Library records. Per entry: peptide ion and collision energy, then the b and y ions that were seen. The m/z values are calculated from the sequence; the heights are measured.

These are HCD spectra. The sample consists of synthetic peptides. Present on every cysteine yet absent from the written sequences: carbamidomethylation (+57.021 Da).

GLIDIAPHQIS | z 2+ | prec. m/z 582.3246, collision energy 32
106.050: 10 y1 / 110.071: 6 imm(H) /
171.113: 34 b2 / 219.134: 5 y2 /
284.197: 20 b3 / 347.193: 11 y3 /
399.224: 40 b4 / 484.251: 47 y4 /
512.308: 4 b5 / 529.803: 6 b10^2 /
581.304: 100 y5 / 652.341: 51 y6 /
765.425: 31 y7 / 880.452: 60 y8 /
993.536: 11 y9

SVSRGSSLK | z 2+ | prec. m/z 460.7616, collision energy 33
147.113: 73 y1 / 187.108: 13 b2 /
260.197: 11 y2 / 347.229: 2 y3 /
367.711: 5 y7^2 / 417.246: 5 y8^2 /
430.241: 5 b4 / 487.262: 2 b5 /
491.282: 4 y5 / 574.294: 10 b6 /
647.383: 2 y6 / 661.326: 100 b7 /
734.416: 41 y7 / 774.410: 73 b8

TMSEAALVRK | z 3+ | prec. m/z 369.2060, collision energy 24
147.113: 3 y1 / 233.095: 7 b2 /
258.187: 3 y4^2 / 293.705: 2 y5^2 /
303.214: 3 y2 / 329.224: 12 y6^2 /
393.745: 5 y7^2 / 402.282: 14 y3 /
437.261: 100 y8^2 / 502.781: 28 y9^2 /
515.366: 17 y4 / 520.207: 1 b5 /
586.404: 17 y5 / 657.441: 28 y6 /
786.483: 3 y7 / 873.515: 3 y8

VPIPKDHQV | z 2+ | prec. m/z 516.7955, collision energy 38
197.128: 47 b2 / 246.145: 5 y2 /
310.213: 3 b3 / 362.193: 15 y6^2 /
383.204: 19 y3 / 418.735: 1 y7^2 /
467.261: 2 y8^2 / 498.231: 11 y4 /
626.326: 8 y5 / 723.378: 100 y6 /
787.446: 1 b7 / 836.462: 9 y7 /
933.515: 3 y8

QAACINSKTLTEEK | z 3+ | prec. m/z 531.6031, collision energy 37
147.113: 48 y1 / 200.103: 10 b2 /
203.103: 4 y3^2 / 271.140: 27 b3 /
276.155: 54 y2 / 405.198: 20 y3 /
424.740: 9 y7^2 / 468.256: 11 y8^2 /
506.246: 66 y4 / 525.277: 33 y9^2 /
581.819: 28 y10^2 / 619.330: 42 y5 /
661.835: 43 y11^2 / 697.353: 18 y12^2 /
720.377: 100 y6 / 732.872: 3 y13^2 /
848.472: 26 y7 / 935.504: 38 y8 /
1049.547: 44 y9 / 1162.631: 9 y10

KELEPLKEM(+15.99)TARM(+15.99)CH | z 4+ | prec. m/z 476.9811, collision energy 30
156.077: 39 y1 / 250.639: 2 b4^2 /
258.145: 6 b2 / 299.166: 3 b5^2 /
316.107: 3 y2 / 345.644: 3 y5^2 /
371.229: 5 b3 / 396.168: 3 y6^2 /
399.172: 11 y9^3 / 469.218: 100 y11^3 /
469.686: 8 y7^2 / 500.271: 35 b4 /
512.232: 3 y12^3 / 534.207: 27 y8^2 /
549.927: 15 y13^3 / 583.949: 3 b14^3 /
592.941: 29 y14^3 / 597.324: 10 b5 /
598.254: 34 y9^2 / 654.797: 6 y10^2 /
703.323: 24 y11^2 / 710.408: 8 b6 /
767.844: 5 y12^2

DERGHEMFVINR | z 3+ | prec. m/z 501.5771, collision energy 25
175.119: 4 y1 / 251.161: 1 y4^2 /
289.162: 8 y2 / 298.133: 19 b5^2 /
324.695: 4 y5^2 / 362.654: 100 b6^2 /
390.215: 4 y6^2 / 402.246: 46 y3 /
428.174: 72 b7^2 / 454.737: 1 y7^2 /
501.314: 64 y4 / 501.709: 53 b8^2 /
551.243: 18 b9^2 / 595.258: 28 b5 /
607.785: 3 b10^2 / 648.383: 72 y5 /
724.301: 17 b6 / 779.423: 26 y6 /
855.341: 8 b7 / 908.466: 6 y7 /
1002.410: 3 b8